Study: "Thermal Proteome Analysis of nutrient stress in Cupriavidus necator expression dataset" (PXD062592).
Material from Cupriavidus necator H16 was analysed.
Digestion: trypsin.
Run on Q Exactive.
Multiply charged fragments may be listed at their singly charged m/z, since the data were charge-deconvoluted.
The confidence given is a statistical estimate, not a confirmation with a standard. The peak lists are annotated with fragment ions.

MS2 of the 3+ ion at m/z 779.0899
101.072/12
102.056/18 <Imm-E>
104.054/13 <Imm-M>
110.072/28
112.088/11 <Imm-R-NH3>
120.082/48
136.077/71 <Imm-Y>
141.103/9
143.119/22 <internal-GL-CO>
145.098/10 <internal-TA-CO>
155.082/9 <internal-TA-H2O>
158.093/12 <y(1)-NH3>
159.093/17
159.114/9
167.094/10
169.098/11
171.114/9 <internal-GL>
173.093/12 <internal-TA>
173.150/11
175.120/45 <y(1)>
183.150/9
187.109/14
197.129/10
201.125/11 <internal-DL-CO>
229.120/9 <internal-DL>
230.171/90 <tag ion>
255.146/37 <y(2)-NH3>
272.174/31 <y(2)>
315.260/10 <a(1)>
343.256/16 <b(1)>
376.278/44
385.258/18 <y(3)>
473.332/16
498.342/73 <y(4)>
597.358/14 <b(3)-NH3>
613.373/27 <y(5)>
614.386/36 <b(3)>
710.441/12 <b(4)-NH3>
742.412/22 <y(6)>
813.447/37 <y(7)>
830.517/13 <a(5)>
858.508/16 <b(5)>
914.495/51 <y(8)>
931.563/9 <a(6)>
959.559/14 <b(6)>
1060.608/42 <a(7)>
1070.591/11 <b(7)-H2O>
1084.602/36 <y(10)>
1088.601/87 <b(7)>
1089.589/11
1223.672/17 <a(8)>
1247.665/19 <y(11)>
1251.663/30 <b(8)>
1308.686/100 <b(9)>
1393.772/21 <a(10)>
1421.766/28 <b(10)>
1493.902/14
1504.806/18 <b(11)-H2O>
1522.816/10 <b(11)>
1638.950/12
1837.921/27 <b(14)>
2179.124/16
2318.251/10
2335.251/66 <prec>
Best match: [TMT6plex]-IRDLMTEYGLTAEDILPR (very strong, 99%)
PTMs: a TMT 6/10/11-plex tag on the N-terminus | Molecular formula: C100[13C]4H172N25[15N]O32S | Calculated mass: 2334.2456 Da | Precursor mass error: +1.0 ppm | Bonds covered: 15 of 17 | Species: Cupriavidus necator | Precursor neutral mass: 2334.248 Da